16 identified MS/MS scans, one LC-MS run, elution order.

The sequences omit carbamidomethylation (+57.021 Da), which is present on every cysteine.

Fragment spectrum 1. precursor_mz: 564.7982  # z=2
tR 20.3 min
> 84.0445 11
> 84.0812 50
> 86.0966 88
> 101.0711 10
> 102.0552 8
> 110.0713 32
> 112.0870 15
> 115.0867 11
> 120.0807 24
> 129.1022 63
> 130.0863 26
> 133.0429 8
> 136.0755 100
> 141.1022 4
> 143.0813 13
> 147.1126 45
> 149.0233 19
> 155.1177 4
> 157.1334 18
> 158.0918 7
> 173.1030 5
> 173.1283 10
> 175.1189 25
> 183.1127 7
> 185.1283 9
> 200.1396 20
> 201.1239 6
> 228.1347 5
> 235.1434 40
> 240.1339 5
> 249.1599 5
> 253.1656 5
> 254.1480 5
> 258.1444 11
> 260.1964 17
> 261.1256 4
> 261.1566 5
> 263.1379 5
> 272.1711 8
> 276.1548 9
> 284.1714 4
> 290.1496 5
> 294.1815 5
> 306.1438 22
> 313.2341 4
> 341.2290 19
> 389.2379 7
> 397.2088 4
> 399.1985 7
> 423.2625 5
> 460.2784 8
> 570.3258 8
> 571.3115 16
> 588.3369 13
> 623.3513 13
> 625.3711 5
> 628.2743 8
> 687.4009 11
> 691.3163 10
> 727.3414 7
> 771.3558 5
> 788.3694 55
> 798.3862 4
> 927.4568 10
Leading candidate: ALRPPMSNSR 0.90
Monoisotopic mass: 1127.5870 Da
Precursor error: -4.5 ppm
Precursor neutral mass: 1127.582 Da
Interpreted peaks: 86.0966 (imm L/I) | 112.0870 (imm R-NH3) | 157.1334 (a2) | 158.0918 (y1-NH3) | 175.1189 (y1) | 185.1283 (b2) | 313.2341 (a3) | 341.2290 (b3) | 691.3163 (y6) | 788.3694 (y7)

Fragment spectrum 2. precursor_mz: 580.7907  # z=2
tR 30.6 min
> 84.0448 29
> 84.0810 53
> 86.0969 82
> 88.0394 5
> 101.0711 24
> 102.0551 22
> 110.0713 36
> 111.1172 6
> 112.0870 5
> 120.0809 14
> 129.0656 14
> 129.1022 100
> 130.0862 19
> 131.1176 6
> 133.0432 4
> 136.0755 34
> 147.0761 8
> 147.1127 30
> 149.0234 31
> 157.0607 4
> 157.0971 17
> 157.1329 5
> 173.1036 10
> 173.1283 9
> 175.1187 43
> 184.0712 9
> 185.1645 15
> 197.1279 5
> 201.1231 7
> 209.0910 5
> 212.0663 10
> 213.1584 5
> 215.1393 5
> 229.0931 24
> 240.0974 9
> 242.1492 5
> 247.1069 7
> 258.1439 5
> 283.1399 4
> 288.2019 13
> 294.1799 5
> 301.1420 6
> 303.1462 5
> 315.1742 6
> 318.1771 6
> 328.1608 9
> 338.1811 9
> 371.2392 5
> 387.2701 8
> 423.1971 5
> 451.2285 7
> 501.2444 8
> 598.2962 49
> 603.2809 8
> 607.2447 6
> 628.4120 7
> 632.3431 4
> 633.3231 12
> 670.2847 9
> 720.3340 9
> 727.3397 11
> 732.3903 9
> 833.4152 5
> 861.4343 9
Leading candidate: NNVILCEGNK 0.99
Monoisotopic mass: 1159.5656 Da
Precursor error: +1.1 ppm
Precursor neutral mass: 1159.567 Da
Interpreted peaks: 84.0448 (imm E-H2O) | 84.0810 (imm K-NH3) | 86.0969 (imm L/I) | 102.0551 (imm E) | 129.1022 (y1-H2O) | 130.0862 (y1-NH3) | 133.0432 (imm C(cam)) | 147.1127 (y1) | 212.0663 (b2-NH3) | 229.0931 (b2) | 318.1771 (y3) | 328.1608 (b3) | 607.2447 (y5) | 720.3340 (y6) | 833.4152 (y7)

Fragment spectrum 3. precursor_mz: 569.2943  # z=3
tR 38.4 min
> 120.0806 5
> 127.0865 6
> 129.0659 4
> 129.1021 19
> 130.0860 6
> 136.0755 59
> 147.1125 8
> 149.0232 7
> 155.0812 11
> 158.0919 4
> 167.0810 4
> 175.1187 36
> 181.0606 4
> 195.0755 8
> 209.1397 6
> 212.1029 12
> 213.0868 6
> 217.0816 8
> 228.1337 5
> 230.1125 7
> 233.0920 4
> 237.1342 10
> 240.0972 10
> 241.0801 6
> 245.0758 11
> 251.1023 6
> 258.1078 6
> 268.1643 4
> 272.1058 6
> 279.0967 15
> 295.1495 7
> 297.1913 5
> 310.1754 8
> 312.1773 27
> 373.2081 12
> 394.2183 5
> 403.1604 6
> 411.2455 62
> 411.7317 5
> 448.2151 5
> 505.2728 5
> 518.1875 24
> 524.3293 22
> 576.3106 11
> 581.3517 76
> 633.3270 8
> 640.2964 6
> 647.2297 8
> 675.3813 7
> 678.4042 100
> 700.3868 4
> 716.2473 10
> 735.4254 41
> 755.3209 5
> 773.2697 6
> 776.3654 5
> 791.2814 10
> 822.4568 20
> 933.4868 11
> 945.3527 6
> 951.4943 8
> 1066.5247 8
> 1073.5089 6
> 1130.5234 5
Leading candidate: HVIYGM[Oxidation]SNLVTGDRK 0.90
Monoisotopic mass: 1704.8617 Da
Precursor error: -0.4 ppm
Precursor neutral mass: 1704.861 Da
Interpreted peaks: 129.1021 (y1-H2O) | 130.0860 (y1-NH3) | 136.0755 (imm Y) | 147.1125 (y1) | 209.1397 (a2) | 237.1342 (b2) | 576.3106 (y5) | 675.3813 (y6)

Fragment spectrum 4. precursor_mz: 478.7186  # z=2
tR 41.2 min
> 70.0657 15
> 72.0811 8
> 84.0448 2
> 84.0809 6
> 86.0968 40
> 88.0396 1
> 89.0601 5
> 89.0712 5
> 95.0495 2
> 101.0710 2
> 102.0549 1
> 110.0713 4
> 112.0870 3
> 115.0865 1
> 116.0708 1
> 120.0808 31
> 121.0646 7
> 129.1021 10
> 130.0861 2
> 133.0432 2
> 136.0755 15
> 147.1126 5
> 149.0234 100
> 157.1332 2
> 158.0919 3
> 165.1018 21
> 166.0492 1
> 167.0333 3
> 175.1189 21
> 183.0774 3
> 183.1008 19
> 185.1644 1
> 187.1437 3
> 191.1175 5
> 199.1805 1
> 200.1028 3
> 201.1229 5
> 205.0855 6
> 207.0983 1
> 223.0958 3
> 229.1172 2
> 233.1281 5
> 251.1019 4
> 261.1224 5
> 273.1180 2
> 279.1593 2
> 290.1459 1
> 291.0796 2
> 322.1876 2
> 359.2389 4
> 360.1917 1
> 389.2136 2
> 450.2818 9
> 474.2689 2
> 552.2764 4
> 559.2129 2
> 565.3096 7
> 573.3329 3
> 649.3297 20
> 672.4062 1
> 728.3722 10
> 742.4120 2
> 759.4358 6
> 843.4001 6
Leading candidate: FCPYVDR 0.99
Monoisotopic mass: 955.4222 Da
Precursor error: +0.5 ppm
Precursor neutral mass: 955.423 Da
Interpreted peaks: 70.0657 (imm P) | 72.0811 (imm V) | 88.0396 (imm D) | 112.0870 (imm R-NH3) | 120.0808 (imm F) | 133.0432 (imm C(cam)) | 136.0755 (imm Y) | 158.0919 (y1-NH3) | 175.1189 (y1) | 273.1180 (y2-NH3) | 290.1459 (y2) | 360.1917 (internal PYV) | 389.2136 (y3) | 552.2764 (y4) | 649.3297 (y5)
Another precursor seems to contribute: LDYDKFR, 2+, precursor 478.75. Ions: 229.1172 (b2) | 322.1876 (y2) | 450.2818 (y3) | 565.3096 (y4) | 728.3722 (y5) | 843.4001 (y6)

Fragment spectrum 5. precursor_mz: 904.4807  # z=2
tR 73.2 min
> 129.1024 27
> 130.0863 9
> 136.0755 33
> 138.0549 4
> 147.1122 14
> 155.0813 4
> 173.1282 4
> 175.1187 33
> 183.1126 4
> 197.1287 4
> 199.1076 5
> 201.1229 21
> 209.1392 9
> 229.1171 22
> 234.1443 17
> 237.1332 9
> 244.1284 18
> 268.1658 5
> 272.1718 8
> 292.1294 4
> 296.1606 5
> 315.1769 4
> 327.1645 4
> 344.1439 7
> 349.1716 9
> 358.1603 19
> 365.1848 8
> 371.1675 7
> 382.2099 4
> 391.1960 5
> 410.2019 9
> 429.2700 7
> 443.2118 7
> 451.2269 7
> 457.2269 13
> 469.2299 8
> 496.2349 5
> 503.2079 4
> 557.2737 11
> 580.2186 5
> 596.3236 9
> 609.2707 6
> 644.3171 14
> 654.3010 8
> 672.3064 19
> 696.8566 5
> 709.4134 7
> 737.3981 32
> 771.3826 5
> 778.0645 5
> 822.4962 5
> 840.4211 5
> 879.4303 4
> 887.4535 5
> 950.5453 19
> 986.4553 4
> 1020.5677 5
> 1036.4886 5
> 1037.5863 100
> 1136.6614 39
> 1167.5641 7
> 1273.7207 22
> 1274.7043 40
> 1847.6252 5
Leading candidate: SGVYQHVSGALLGGHAVR 0.99
Monoisotopic mass: 1806.9489 Da
Precursor error: -1.1 ppm
Precursor neutral mass: 1806.947 Da
Interpreted peaks: 136.0755 (imm Y) | 175.1187 (y1) | 209.1392 (internal HV-CO) | 237.1332 (internal HV) | 244.1284 (b3) | 292.1294 (internal YQ) | 391.1960 (internal VYQ) | 596.3236 (y6) | 644.3171 (a6) | 654.3010 (b6-H2O) | 672.3064 (b6) | 709.4134 (y7) | 771.3826 (b7) | 822.4962 (y8) | 950.5453 (y10) | 986.4553 (b10) | 1020.5677 (y11-NH3) | 1037.5863 (y11) | 1136.6614 (y12) | 1273.7207 (y13)

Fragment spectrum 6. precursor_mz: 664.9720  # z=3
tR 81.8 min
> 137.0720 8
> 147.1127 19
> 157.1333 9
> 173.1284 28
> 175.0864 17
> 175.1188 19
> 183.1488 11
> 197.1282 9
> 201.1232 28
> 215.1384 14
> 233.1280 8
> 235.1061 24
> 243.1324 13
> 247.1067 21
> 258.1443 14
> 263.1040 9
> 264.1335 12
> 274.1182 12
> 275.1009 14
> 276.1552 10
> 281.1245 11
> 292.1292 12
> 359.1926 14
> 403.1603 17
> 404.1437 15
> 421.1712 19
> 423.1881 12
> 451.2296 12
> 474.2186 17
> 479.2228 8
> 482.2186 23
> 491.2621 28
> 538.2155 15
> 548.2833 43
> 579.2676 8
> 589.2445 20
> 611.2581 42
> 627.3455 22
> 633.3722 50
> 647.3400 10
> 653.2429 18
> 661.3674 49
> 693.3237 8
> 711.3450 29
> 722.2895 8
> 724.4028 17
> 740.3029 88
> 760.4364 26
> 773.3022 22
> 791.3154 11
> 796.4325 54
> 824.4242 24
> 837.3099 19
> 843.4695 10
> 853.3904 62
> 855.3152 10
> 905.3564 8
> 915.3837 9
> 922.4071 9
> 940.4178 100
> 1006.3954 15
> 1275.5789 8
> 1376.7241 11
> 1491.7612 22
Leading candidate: ISSLPEAHFYDNHCFR 0.90
Monoisotopic mass: 1991.8948 Da
Precursor error: -0.3 ppm
Precursor neutral mass: 1991.894 Da
Interpreted peaks: 173.1284 (a2) | 175.1188 (y1) | 201.1232 (b2) | 482.2186 (y3) | 627.3455 (b6) | 853.3904 (y13^2) | 940.4178 (y15^2)

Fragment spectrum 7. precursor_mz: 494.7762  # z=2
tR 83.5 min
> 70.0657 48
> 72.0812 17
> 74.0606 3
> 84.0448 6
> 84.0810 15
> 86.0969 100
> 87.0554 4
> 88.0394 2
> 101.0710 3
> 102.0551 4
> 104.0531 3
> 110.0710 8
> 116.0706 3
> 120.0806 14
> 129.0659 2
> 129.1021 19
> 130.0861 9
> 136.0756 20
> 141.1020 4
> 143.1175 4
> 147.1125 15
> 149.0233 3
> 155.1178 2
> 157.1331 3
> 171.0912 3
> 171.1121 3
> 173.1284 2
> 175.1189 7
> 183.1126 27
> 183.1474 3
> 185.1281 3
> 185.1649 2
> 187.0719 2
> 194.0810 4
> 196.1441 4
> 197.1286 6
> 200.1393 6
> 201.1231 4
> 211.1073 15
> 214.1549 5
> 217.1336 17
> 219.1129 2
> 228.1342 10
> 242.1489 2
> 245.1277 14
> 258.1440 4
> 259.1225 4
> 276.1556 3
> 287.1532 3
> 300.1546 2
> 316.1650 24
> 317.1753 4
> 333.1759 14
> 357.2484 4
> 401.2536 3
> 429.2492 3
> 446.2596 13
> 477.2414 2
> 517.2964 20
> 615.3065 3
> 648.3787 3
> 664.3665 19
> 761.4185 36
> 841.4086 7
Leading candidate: LNPFALGEK 0.99
Monoisotopic mass: 987.5389 Da
Precursor error: -1.1 ppm
Precursor neutral mass: 987.538 Da
Interpreted peaks: 70.0657 (imm P) | 84.0448 (imm E-H2O) | 84.0810 (imm K-NH3) | 86.0969 (imm L/I) | 87.0554 (imm N) | 102.0551 (imm E) | 120.0806 (imm F) | 129.1021 (y1-H2O) | 130.0861 (y1-NH3) | 143.1175 (internal LG-CO) | 147.1125 (y1) | 157.1331 (internal AL-CO) | 171.1121 (internal LG) | 185.1281 (internal AL) | 187.0719 (internal GE) | 200.1393 (a2) | 211.1073 (b2-NH3) | 217.1336 (internal PF-CO) | 219.1129 (internal FA) | 228.1342 (b2) | 242.1489 (internal ALG) | 245.1277 (internal PF) | 258.1440 (y2-H2O) | 276.1556 (y2) | 300.1546 (internal LGE) | 316.1650 (internal PFA) | 333.1759 (y3) | 429.2492 (internal PFAL) | 446.2596 (y4) | 517.2964 (y5) | 664.3665 (y6) | 761.4185 (y7)

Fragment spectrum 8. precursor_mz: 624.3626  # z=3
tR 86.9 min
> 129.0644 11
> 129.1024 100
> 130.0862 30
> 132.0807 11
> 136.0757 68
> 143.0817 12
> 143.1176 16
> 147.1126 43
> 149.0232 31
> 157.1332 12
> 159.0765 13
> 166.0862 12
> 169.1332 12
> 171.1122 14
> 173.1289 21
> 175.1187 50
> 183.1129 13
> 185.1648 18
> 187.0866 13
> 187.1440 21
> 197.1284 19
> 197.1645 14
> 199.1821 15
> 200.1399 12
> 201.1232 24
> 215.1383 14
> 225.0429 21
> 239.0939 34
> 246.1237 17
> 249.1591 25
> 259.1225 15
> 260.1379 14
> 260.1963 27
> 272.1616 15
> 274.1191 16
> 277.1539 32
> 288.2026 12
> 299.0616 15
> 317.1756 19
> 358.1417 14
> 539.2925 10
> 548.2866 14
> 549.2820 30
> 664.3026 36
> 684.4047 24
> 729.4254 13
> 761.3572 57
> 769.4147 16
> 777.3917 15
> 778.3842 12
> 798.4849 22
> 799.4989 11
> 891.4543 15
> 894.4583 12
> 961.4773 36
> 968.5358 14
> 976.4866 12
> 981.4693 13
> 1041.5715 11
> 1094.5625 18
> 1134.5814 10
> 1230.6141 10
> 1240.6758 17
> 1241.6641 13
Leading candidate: KLYLIAQNEPLRGDLK 0.90
Monoisotopic mass: 1870.0676 Da
Precursor error: -0.9 ppm
Precursor neutral mass: 1870.066 Da
Interpreted peaks: 129.1024 (y1-H2O) | 130.0862 (y1-NH3) | 136.0757 (imm Y) | 147.1126 (y1) | 260.1963 (y2) | 684.4047 (y6-NH3) | 798.4849 (y7) | 1041.5715 (y9) | 1240.6758 (y11)

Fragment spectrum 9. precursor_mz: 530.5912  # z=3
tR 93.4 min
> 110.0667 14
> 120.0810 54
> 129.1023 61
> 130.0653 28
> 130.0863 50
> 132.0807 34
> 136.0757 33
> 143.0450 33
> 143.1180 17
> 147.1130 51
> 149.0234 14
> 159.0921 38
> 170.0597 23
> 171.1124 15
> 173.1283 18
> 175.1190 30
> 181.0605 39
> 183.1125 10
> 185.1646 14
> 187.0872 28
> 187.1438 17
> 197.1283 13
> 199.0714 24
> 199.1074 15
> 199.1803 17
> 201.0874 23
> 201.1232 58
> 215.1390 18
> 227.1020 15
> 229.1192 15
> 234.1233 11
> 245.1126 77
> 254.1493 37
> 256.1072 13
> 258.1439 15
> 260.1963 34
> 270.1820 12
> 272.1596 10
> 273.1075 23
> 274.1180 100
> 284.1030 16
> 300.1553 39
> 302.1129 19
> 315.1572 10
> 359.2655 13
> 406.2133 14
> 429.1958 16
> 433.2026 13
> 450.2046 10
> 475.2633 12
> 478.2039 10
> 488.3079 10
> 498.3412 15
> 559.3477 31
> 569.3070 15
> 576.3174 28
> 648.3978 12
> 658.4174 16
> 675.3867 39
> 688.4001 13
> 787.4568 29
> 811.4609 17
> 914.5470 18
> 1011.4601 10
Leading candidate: DWPENHYSSLTLK 0.90
Monoisotopic mass: 1588.7522 Da
Precursor error: -0.3 ppm
Precursor neutral mass: 1588.752 Da
Interpreted peaks: 129.1023 (y1-H2O) | 130.0863 (y1-NH3) | 136.0757 (imm Y) | 147.1130 (y1) | 159.0921 (imm W) | 260.1963 (y2) | 274.1180 (a2) | 284.1030 (b2-H2O) | 302.1129 (b2) | 478.2039 (internal PENH) | 648.3978 (y6) | 811.4609 (y7)

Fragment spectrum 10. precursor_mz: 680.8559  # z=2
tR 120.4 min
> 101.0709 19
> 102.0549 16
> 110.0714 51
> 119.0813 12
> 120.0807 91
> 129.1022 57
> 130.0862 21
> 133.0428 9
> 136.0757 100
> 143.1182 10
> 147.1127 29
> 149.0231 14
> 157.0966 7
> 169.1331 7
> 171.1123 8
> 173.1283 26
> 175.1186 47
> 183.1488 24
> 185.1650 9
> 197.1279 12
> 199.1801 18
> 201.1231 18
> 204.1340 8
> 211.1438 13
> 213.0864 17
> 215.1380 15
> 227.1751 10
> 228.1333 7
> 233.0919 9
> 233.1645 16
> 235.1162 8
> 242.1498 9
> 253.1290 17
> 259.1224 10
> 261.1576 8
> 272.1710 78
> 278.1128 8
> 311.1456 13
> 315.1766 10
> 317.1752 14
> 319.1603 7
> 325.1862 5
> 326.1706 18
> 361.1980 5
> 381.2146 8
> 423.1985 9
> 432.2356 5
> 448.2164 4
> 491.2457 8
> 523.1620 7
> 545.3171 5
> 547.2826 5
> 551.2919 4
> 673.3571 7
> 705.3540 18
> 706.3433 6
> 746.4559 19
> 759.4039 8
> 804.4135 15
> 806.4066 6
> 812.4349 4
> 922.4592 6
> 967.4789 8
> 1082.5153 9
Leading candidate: LPDLYASITDPR 0.99
Monoisotopic mass: 1359.7034 Da
Precursor error: -4.5 ppm
Precursor neutral mass: 1359.697 Da
Interpreted peaks: 136.0757 (imm Y) | 175.1186 (y1) | 183.1488 (a2) | 211.1438 (b2) | 272.1710 (y2) | 326.1706 (b3) | 673.3571 (b6) | 759.4039 (y7) | 922.4592 (y8)

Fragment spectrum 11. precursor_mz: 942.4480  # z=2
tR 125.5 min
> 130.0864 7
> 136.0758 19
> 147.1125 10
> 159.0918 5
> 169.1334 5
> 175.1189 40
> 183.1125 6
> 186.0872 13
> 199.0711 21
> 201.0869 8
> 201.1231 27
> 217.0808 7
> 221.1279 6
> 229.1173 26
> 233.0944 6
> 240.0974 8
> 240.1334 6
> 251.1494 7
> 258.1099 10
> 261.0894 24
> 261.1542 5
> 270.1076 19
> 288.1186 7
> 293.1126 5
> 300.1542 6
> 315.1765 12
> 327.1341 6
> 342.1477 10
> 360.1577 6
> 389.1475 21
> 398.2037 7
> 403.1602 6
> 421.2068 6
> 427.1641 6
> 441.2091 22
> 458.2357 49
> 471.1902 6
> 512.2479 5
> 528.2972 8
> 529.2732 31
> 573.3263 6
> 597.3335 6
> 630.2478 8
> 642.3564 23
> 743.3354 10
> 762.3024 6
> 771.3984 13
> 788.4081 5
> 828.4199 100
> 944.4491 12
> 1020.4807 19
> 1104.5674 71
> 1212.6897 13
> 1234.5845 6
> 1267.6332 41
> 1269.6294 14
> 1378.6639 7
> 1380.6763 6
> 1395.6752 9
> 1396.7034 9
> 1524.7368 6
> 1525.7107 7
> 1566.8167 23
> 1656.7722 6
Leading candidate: EVMEQYYIGEIAPADR 0.99
Monoisotopic mass: 1882.8771 Da
Precursor error: +2.3 ppm
Precursor neutral mass: 1882.881 Da
Interpreted peaks: 136.0758 (imm Y) | 175.1189 (y1) | 201.1231 (a2) | 229.1173 (b2) | 233.0944 (internal ME-CO) | 240.0974 (internal EQ-H2O) | 240.1334 (internal APA) | 258.1099 (internal EQ) | 261.0894 (internal ME) | 300.1542 (internal IGE) | 327.1341 (internal YY) | 342.1477 (b3-H2O) | 360.1577 (b3) | 389.1475 (internal MEQ) | 441.2091 (y4-NH3) | 458.2357 (y4) | 471.1902 (b4-H2O) | 512.2479 (y5-NH3) | 529.2732 (y5) | 642.3564 (y6) | 771.3984 (y7) | 828.4199 (y8) | 1104.5674 (y10) | 1267.6332 (y11) | 1378.6639 (y12-NH3) | 1524.7368 (y13)

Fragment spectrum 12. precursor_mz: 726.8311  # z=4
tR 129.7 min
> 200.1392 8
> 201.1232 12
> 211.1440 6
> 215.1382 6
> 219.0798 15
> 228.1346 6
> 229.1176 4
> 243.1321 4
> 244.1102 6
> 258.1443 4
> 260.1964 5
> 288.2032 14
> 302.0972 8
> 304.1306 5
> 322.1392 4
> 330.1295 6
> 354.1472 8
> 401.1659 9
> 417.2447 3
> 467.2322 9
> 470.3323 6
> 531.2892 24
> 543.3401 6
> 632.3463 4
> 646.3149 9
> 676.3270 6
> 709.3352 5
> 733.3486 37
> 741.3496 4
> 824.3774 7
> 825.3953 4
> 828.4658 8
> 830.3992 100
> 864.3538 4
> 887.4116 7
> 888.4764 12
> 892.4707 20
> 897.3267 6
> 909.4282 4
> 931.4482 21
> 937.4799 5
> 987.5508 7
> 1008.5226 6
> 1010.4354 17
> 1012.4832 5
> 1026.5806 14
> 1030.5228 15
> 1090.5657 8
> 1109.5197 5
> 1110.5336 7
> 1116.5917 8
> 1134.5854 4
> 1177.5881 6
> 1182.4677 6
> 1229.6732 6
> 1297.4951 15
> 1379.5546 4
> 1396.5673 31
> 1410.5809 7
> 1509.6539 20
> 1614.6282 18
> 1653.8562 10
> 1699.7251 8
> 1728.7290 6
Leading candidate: SMVDDAVFCHSHNNLFVTPSDNELR 0.90
Monoisotopic mass: 2903.2967 Da
Precursor error: -0.5 ppm
Precursor neutral mass: 2903.295 Da
Interpreted peaks: 219.0798 (b2) | 288.2032 (y2) | 302.0972 (internal DDA) | 330.1295 (internal VDD) | 401.1659 (internal VDDA) | 417.2447 (y3) | 531.2892 (y4) | 646.3149 (y5) | 733.3486 (y6) | 830.3992 (y7) | 931.4482 (y8) | 1030.5228 (y9) | 1177.5881 (y10) | 1614.6282 (b14)

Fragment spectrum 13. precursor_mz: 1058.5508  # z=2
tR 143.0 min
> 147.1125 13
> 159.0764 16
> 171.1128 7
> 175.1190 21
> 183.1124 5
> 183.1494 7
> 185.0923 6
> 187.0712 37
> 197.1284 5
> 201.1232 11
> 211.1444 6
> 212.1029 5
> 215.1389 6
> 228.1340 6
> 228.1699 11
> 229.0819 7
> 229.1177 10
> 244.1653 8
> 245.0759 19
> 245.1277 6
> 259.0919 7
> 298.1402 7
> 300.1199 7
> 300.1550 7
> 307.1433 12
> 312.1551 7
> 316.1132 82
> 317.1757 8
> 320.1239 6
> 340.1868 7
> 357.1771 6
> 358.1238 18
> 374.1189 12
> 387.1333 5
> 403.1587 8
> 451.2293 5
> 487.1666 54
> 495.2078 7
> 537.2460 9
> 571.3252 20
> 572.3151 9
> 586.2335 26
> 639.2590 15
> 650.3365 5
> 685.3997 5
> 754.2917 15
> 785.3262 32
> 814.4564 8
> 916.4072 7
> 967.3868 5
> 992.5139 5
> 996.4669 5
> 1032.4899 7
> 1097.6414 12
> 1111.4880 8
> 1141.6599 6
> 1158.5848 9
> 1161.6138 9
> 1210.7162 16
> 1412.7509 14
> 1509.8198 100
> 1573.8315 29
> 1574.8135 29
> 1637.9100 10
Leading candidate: DAEVKPSDIGEIILVGGM[Oxidation]TR 0.90
Monoisotopic mass: 2115.0882 Da
Precursor error: -0.5 ppm
Precursor neutral mass: 2115.087 Da
Interpreted peaks: 159.0764 (a2) | 175.1190 (y1) | 187.0712 (b2) | 300.1199 (internal PSD) | 300.1550 (internal AEV) | 316.1132 (b3) | 537.2460 (y5) | 572.3151 (y11-H2O^2) | 685.3997 (y7-CH4SO) | 992.5139 (y19-NH3^2) | 1161.6138 (y11) | 1210.7162 (y12-CH4SO) | 1509.8198 (y15-CH4SO) | 1573.8315 (y15)

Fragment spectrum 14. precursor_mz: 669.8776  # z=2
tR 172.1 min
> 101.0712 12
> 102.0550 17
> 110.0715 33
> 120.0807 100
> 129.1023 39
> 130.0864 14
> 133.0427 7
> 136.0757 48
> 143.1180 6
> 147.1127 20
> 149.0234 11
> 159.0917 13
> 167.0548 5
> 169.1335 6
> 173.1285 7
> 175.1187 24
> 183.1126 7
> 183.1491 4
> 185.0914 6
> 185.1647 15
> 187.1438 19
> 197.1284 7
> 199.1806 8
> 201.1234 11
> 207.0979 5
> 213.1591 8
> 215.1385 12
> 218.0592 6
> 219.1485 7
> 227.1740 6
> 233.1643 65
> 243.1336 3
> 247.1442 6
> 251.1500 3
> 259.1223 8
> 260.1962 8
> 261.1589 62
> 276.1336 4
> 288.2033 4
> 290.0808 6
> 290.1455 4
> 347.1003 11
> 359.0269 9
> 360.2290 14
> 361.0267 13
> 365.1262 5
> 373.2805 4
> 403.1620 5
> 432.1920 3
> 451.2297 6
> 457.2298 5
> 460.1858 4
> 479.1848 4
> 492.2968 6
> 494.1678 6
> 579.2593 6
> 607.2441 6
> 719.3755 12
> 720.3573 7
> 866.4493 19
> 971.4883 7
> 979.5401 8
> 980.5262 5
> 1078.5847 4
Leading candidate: IFVLFGCEILK 0.99
Monoisotopic mass: 1337.7417 Da
Precursor error: -0.8 ppm
Precursor neutral mass: 1337.741 Da
Interpreted peaks: 102.0550 (imm E) | 120.0807 (imm F) | 129.1023 (y1-H2O) | 130.0864 (y1-NH3) | 133.0427 (imm C(cam)) | 147.1127 (y1) | 233.1643 (a2) | 260.1962 (y2) | 261.1589 (b2) | 347.1003 (internal GCE) | 360.2290 (b3) | 365.1262 (internal FGC) | 373.2805 (y3) | 403.1620 (internal CEI) | 460.1858 (internal GCEI) | 494.1678 (internal FGCE) | 719.3755 (y6) | 866.4493 (y7) | 979.5401 (y8) | 1078.5847 (y9)

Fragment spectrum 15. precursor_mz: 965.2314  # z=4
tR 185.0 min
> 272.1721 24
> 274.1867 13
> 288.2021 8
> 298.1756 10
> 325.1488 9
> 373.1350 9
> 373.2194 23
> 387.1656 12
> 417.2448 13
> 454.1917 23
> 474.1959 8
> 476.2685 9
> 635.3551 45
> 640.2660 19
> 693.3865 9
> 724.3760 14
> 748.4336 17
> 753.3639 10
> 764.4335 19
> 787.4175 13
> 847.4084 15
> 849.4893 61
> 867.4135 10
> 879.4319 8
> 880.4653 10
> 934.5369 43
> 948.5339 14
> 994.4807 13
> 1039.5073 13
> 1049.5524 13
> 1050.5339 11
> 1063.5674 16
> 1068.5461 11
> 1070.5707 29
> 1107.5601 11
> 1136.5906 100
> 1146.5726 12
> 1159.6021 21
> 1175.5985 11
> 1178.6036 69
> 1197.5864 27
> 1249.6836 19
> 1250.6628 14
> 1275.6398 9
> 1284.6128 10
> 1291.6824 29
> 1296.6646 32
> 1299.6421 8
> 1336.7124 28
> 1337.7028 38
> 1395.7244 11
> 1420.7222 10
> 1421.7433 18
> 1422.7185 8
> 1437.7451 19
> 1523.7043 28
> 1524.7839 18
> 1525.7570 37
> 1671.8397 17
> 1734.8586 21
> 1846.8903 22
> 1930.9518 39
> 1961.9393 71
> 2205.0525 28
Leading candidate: KTPYGSQLNFHYSPINNLESFELDDVTIYVTPR 0.90
Monoisotopic mass: 3856.8948 Da
Precursor error: +0.4 ppm
Precursor neutral mass: 3856.896 Da
Interpreted peaks: 272.1721 (y2) | 298.1756 (internal SPI) | 373.2194 (y3) | 635.3551 (y5) | 748.4336 (y6) | 753.3639 (b13-H2O^2) | 849.4893 (y7) | 948.5339 (y8) | 1063.5674 (y9) | 1136.5906 (b10) | 1159.6021 (y20-NH3^2) | 1178.6036 (y10) | 1284.6128 (y22-NH3^2) | 1291.6824 (y11) | 1420.7222 (y12) | 1523.7043 (b13) | 1734.8586 (b30-NH3^2) | 1961.9393 (b17)

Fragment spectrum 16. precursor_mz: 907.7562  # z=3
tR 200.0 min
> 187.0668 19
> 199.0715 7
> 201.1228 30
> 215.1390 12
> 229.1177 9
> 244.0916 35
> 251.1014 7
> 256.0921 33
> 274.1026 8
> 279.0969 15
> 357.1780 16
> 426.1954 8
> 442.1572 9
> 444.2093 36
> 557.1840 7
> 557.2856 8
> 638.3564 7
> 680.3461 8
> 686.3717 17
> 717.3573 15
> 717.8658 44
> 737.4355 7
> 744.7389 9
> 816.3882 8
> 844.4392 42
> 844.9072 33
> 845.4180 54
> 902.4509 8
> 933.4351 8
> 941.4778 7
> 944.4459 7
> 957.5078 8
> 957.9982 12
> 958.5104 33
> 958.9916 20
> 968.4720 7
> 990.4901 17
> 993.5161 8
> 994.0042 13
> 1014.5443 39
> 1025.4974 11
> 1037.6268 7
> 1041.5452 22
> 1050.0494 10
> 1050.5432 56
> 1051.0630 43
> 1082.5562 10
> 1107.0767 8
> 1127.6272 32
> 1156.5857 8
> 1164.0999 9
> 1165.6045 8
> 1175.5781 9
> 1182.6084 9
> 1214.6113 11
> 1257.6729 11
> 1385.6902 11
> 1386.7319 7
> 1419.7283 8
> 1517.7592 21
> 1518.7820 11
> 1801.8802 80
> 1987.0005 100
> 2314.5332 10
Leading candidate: GESVYDYYDIMEELGIGTFGAVHR 0.90
Monoisotopic mass: 2720.2428 Da
Precursor error: +1.4 ppm
Precursor neutral mass: 2720.247 Da
Interpreted peaks: 256.0921 (b3-H2O) | 274.1026 (b3) | 686.3717 (y6) | 844.4392 (y8) | 1014.5443 (y10) | 1127.6272 (y11)

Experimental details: Taxonomy: Schistosoma mansoni. Recorded for this sample: material: male posterior third (back end); time: adult, 45 days after mouse infection; sex: male. Digestion protease: trypsin.